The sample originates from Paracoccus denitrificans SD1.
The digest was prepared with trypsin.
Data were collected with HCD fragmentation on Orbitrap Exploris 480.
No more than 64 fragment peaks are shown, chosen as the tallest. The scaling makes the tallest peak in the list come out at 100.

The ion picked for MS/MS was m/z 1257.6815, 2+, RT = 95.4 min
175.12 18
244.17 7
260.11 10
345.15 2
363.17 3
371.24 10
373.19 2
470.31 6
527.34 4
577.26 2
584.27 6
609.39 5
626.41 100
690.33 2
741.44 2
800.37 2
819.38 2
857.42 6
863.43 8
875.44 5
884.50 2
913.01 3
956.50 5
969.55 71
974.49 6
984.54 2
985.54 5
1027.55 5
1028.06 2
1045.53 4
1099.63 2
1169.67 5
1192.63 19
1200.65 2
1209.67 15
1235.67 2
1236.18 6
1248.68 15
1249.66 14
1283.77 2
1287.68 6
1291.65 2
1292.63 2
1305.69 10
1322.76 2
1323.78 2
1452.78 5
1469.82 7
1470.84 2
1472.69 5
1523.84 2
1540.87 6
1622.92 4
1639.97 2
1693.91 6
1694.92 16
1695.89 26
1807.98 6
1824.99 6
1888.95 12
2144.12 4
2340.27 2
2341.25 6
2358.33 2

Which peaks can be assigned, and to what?
175.12 → y1 +R
371.24 → y3 +PV
527.34 → y4 +R
626.41 → y5 +V
741.44 → y6 +D
1209.67 → y11
1322.76 → y12 +L
1469.82 → y13 +F
1540.87 → y14 +A
884.50 → y17²⁺ +GAV
1824.99 → y18 +G
913.01 → y18²⁺
969.55 → y19²⁺ +L
1200.65 → y23²⁺
363.17 → b4
577.26 → b6 +VD
875.44 → b10
974.49 → b11 +V
1045.53 → b12 +A
1305.69 → b14 +FL
1888.95 → b20
2144.12 → b22 +VR
609.39 → y5-NH3
1192.63 → y11-NH3
1452.78 → y13-NH3
1523.84 → y14-NH3
1622.92 → y15-NH3
1807.98 → y18-NH3
345.15 → b4-H2O
857.42 → b10-H2O
956.50 → b11-H2O
1287.68 → b14-H2O
1248.68 → precursor-H2O²⁺

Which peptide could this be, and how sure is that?
  GGFTVDLGGAVAFLPGSQVDVRPVR | near certain, 99%